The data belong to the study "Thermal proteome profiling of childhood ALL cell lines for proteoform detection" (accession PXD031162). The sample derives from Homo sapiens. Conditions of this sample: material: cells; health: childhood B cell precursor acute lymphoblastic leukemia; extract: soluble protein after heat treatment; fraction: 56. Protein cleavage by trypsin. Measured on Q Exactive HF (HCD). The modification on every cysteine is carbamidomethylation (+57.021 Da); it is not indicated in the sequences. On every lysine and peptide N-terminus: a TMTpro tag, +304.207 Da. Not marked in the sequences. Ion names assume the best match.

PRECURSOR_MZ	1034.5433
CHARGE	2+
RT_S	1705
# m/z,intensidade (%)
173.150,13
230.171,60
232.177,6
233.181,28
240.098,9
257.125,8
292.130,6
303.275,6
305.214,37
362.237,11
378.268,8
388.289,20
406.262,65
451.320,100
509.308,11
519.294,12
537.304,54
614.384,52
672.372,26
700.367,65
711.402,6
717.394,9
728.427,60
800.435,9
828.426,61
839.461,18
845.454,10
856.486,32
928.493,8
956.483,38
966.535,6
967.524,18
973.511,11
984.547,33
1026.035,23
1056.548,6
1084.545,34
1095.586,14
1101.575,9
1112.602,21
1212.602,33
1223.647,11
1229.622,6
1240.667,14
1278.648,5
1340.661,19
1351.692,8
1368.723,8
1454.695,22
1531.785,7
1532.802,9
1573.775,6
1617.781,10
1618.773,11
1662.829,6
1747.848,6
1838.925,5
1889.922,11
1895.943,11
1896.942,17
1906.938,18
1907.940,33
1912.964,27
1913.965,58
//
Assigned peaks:
451.320	y1
700.367	b3
406.262	b1
828.426	b4
728.427	y3
537.304	b2
614.384	y2
956.483	b5
305.214	cleaved tag
1084.545	b6
1212.602	b7
984.547	y5
856.486	y4
672.372	a3
1026.035	precursor-17^2
1454.695	b9
1112.602	y6
1340.661	b8
839.461	y4-17
967.524	y5-17
1240.667	y7
1095.586	y6-17
519.294	b2-18
1618.773	b10 13C
1223.647	y7-17
509.308	a2
1617.781	b10
800.435	a4
928.493	a5
257.125	QQ internal
1368.723	y8
378.268	a1
1351.692	y8-17
1531.785	y9
1056.548	a6
1662.829	y10
711.402	y3-17
292.130	YQ internal
Sequence: TMYQQQQQNYK
Posterior probability: 0.99
PTMs: only the fixed ones
Formula: C78[13C]14H144N20[15N]4O27S
Theoretical neutral mass: 2067.0705 Da
Error: +0.8 ppm
Bonds covered: 10 of 10
Measured neutral mass: 2067.072 Da
Peptide ends: one end was not made by the enzyme